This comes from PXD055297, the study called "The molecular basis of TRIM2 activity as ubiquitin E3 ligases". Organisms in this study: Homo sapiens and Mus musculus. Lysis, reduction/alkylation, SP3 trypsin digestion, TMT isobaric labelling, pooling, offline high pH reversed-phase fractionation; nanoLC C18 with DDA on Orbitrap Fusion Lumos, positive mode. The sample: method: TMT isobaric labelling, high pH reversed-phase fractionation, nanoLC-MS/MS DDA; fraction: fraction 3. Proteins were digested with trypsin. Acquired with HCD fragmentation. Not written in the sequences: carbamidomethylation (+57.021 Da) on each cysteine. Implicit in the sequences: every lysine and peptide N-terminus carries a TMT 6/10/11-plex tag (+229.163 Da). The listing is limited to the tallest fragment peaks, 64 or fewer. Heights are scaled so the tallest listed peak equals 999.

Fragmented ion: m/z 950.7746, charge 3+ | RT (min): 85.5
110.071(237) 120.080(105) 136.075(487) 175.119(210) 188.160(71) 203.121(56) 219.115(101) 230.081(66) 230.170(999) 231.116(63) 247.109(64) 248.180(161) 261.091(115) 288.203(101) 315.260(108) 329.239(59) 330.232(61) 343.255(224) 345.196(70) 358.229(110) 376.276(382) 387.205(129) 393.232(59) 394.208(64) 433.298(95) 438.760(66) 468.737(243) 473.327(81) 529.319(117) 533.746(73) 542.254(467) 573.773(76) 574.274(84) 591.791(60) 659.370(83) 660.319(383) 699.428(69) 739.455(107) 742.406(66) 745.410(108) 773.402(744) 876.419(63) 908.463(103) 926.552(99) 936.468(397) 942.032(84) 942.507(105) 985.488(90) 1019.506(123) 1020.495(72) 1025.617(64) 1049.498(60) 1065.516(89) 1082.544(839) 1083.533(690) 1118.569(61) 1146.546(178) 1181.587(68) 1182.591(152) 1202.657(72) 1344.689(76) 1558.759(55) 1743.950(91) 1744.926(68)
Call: DNSNLYM[Oxidation]VMEYVPGGEM[Oxidation]FSHLR (90%)
PTMs: oxidation on M7 and oxidation on M17
Calculated monoisotopic mass: 2849.3026 Da
Share of listed intensity explained: 51%
Bond coverage: 9 of 21
Neutral mass: 2849.302 Da
Fragment ions: tag ion (230.17) | y10-CH4SO (1082.54) | b5 (773.40) | imm. Y (136.08) | b6 (936.47) | b4 (660.32) | imm. H (110.07) | y1 (175.12) | y10 (1146.55) | b7-CH4SO (1019.51) | a5 (745.41) | imm. F (120.08) | y2 (288.20) | y9-CH4SO (985.49) | y10++ isotope (574.27) | y5 (659.37) | y10++ (573.77) | b1 (345.20) | y6-CH4SO (742.41) | b8-CH4SO (1118.57) | y9 (1049.50)